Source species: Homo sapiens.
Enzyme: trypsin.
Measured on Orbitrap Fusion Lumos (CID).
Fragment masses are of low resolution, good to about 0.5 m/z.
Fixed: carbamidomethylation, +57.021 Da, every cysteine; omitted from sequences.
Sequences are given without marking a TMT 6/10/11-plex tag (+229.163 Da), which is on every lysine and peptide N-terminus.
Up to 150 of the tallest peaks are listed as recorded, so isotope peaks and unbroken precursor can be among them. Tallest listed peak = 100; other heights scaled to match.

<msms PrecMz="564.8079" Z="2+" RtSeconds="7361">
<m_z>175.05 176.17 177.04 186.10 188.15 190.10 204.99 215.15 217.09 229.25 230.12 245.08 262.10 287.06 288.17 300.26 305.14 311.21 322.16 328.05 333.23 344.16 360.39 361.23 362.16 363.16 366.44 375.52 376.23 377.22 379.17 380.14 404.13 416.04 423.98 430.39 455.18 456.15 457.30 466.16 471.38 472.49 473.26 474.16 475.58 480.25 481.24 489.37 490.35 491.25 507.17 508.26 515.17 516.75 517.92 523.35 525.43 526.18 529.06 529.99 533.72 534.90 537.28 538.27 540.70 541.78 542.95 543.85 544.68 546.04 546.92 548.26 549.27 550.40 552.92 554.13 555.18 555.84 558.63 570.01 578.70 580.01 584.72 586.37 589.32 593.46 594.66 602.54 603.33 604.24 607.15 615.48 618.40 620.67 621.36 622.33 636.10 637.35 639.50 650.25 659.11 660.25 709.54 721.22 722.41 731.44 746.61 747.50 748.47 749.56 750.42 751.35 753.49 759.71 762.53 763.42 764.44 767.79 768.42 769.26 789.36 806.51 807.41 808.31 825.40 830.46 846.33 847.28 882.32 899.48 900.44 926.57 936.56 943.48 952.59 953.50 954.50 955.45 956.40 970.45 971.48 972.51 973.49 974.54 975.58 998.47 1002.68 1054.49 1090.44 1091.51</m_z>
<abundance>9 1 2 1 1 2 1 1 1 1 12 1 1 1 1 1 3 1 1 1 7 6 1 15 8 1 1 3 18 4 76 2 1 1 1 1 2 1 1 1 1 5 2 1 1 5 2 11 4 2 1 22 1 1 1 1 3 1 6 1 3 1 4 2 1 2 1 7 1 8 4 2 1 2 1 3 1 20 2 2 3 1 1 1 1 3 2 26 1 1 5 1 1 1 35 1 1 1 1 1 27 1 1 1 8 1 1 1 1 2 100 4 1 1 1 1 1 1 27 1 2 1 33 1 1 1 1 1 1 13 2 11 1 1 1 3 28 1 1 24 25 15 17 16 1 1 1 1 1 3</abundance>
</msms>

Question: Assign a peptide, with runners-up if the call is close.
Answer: MFLEGFR
Match confidence: 0.99
Could also be: nothing close

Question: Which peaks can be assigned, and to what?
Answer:
* 750.42 = b4
* 379.17 = y3
* 621.36 = y5 or b3
* 807.41 = b5
* 954.50 = b6
* 768.42 = y6
* 508.26 = y4 or b2
* 555.84 = precursor-H2O^2
* 361.23 = b1
* 175.05 = y1
* 722.41 = a4
* 333.23 = a1
* 480.25 = a2
* 305.14 = y2-NH3
* 593.46 = a3
* 789.36 = b5-H2O
* 380.14 = y3 isotope
* 808.31 = b5 isotope
* 955.45 = b6 isotope
* 769.26 = y6 isotope

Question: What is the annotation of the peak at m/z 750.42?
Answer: That peak, m/z 750.42, is b4: the first 4 residues (MFLE), charge 1+.